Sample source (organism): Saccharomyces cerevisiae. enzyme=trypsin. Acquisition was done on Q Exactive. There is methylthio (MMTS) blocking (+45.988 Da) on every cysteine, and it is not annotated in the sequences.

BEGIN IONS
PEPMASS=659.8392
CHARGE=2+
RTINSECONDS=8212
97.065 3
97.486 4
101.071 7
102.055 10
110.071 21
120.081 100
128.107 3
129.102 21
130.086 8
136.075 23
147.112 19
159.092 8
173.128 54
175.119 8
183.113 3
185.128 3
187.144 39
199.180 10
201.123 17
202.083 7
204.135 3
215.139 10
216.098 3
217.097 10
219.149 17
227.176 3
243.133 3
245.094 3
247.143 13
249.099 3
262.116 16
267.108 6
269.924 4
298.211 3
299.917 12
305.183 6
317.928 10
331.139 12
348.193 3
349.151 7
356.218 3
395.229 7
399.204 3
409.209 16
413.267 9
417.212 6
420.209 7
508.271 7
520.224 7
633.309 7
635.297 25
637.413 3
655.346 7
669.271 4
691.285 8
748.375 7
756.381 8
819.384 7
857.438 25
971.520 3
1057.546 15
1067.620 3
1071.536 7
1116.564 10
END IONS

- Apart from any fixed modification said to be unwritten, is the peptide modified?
  No modification to report.

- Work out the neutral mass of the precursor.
  Neutral mass: 1317.664 Da; formula: (m/z − 1.00728) × 2.

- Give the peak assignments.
  147.112	y1 +K
409.209	y3 +FD
508.271	y4 +V
655.346	y5 +F
756.381	y6 +T
857.438	y7 +T
262.116	b2 +FN
349.151	b3 +S
1057.546	b9
129.102	y1-18
130.086	y1-17
245.094	b2-17
331.139	b3-18
348.193	int. TFV
120.081	imm. F

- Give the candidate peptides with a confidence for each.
  FNSITTFVFDK
Confidence: 99%

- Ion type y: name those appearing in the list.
  y1, y3, y4, y5, y6 and y7.

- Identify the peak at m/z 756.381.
  m/z 756.381 represents y6, namely the last 6 residues (TFVFDK), charge 1+.

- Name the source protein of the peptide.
  Copper-transporting ATPase (CCC2, P38995), residues 618 to 628.